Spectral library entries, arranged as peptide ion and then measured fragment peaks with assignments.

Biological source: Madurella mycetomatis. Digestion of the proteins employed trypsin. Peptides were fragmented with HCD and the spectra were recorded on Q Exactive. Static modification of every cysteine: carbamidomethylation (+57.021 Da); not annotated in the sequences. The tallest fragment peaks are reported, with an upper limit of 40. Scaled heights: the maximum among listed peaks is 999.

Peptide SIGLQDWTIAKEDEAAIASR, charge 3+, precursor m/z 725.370
```
- mass=143.118, height=145 (int IG-28)
- mass=159.092, height=91 (imm W)
- mass=171.113, height=87 (int IG)
- mass=173.128, height=999 (a2)
- mass=175.119, height=158 (y1)
- mass=183.113, height=73 (b2-18)
- mass=187.144, height=73
- mass=200.139, height=114 (int AK)
- mass=201.123, height=312 (b2)
- mass=203.102, height=69
- mass=244.092, height=219 (int QD)
- mass=258.145, height=252 (b3)
- mass=333.189, height=118 (y3)
- mass=385.149, height=78 (int DWT-18)
- mass=403.161, height=71 (int DWT)
- mass=446.273, height=75 (y4)
- mass=473.247, height=87
- mass=496.187, height=61
- mass=517.312, height=80 (y5)
- mass=545.778, height=61
- mass=580.799, height=76 (y11^2)
- mass=588.344, height=216 (y6)
- mass=611.306, height=62
- mass=717.390, height=331 (y7)
- mass=781.407, height=69
- mass=799.480, height=69
- mass=814.404, height=71 (y8-18)
- mass=831.432, height=191
- mass=832.423, height=279 (y8)
- mass=838.410, height=68 (y15^2)
- mass=943.439, height=62 (y9-18)
- mass=961.460, height=383 (y9)
- mass=1058.558, height=102
- mass=1089.555, height=351 (y10)
- mass=1160.592, height=438 (y11)
- mass=1177.589, height=63
- mass=1273.692, height=190 (y12)
- mass=1274.677, height=148
- mass=1374.714, height=155 (y13)
- mass=1376.744, height=82
```
Conf.: good, 90%

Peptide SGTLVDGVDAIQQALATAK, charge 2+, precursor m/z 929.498
```
- mass=147.112, height=141 (y1)
- mass=175.118, height=145
- mass=185.165, height=132 (int LV-28)
- mass=187.143, height=132 (int TL-28)
- mass=200.103, height=264 (int QA)
- mass=213.159, height=138 (int LV)
- mass=215.139, height=143 (int TL)
- mass=218.150, height=147 (y2)
- mass=228.098, height=749 (b3-18)
- mass=242.150, height=136 (int IQ)
- mass=246.108, height=999 (b3)
- mass=272.125, height=149 (int VDG)
- mass=300.155, height=330 (int DAI)
- mass=311.136, height=198
- mass=313.187, height=544 (int AIQ)
- mass=319.197, height=230 (y3)
- mass=331.197, height=167 (a4)
- mass=341.182, height=566 (b4-18)
- mass=359.192, height=361 (b4)
- mass=390.235, height=263 (y4)
- mass=424.223, height=131
- mass=503.318, height=188 (y5)
- mass=512.282, height=199
- mass=547.336, height=165
- mass=571.267, height=177
- mass=574.357, height=177 (y6)
- mass=702.417, height=285 (y7)
- mass=782.355, height=143
- mass=813.443, height=167 (y8-17)
- mass=830.466, height=336 (y8)
- mass=898.436, height=184
- mass=943.564, height=236 (y9)
- mass=1014.583, height=178 (y10)
- mass=1129.617, height=364 (y11)
- mass=1185.547, height=157
- mass=1228.683, height=127 (y12)
- mass=1285.710, height=205 (y13)
- mass=1400.729, height=409 (y14)
- mass=1411.690, height=130
- mass=1466.781, height=135
```
Conf.: firm, 99%

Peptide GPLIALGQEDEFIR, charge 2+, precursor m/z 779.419
```
- mass=155.081, height=779 (b2)
- mass=159.091, height=155
- mass=175.119, height=275 (y1)
- mass=183.149, height=178 (int PL-28)
- mass=187.144, height=478
- mass=201.123, height=142
- mass=211.144, height=136 (int PL)
- mass=215.139, height=169
- mass=226.118, height=146
- mass=229.118, height=207
- mass=240.170, height=210 (a3)
- mass=268.165, height=644 (b3)
- mass=285.087, height=157
- mass=286.140, height=117
- mass=302.114, height=465
- mass=311.208, height=198
- mass=315.166, height=110
- mass=330.166, height=265
- mass=339.202, height=112
- mass=353.257, height=213
- mass=369.175, height=101
- mass=401.175, height=101
- mass=401.198, height=102
- mass=424.292, height=180 (a5)
- mass=435.271, height=178 (y3)
- mass=452.285, height=137 (b5)
- mass=514.254, height=104
- mass=530.226, height=116
- mass=564.314, height=497 (y4)
- mass=613.316, height=105
- mass=679.337, height=205 (y5)
- mass=808.378, height=138 (y6)
- mass=936.440, height=134 (y7)
- mass=944.503, height=125
- mass=993.460, height=889 (y8)
- mass=1057.584, height=115
- mass=1106.547, height=609 (y9)
- mass=1177.585, height=999 (y10)
- mass=1179.576, height=187
- mass=1290.671, height=233 (y11)
```
Conf.: firm, 99%

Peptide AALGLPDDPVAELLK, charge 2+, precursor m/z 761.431
```
- mass=143.081, height=186 (b2)
- mass=143.117, height=214
- mass=147.113, height=217 (y1)
- mass=171.113, height=262
- mass=183.150, height=527
- mass=185.091, height=246
- mass=185.128, height=187
- mass=197.128, height=398
- mass=200.139, height=299
- mass=211.144, height=531
- mass=213.087, height=348
- mass=217.134, height=197
- mass=242.150, height=999 (int ALG)
- mass=245.129, height=204
- mass=260.196, height=192 (y2)
- mass=268.165, height=480 (int GLP)
- mass=270.145, height=230
- mass=285.192, height=251 (a4)
- mass=310.213, height=266
- mass=313.187, height=779 (b4)
- mass=317.111, height=193
- mass=328.114, height=915 (int PDD)
- mass=381.251, height=255 (int LGLP)
- mass=397.208, height=397 (int PVAE)
- mass=398.278, height=247
- mass=425.168, height=204 (int PDDP)
- mass=510.291, height=372 (int PVAEL)
- mass=524.234, height=296 (int PDDPV)
- mass=573.361, height=254 (y5)
- mass=595.275, height=251 (int PDDPVA)
- mass=649.294, height=963
- mass=696.323, height=313
- mass=724.311, height=673
- mass=725.324, height=276
- mass=769.481, height=788 (y7)
- mass=809.407, height=182
- mass=837.390, height=520
- mass=884.515, height=231 (y8)
- mass=999.529, height=238 (y9)
- mass=1096.591, height=722 (y10)
```
Conf.: firm, 99%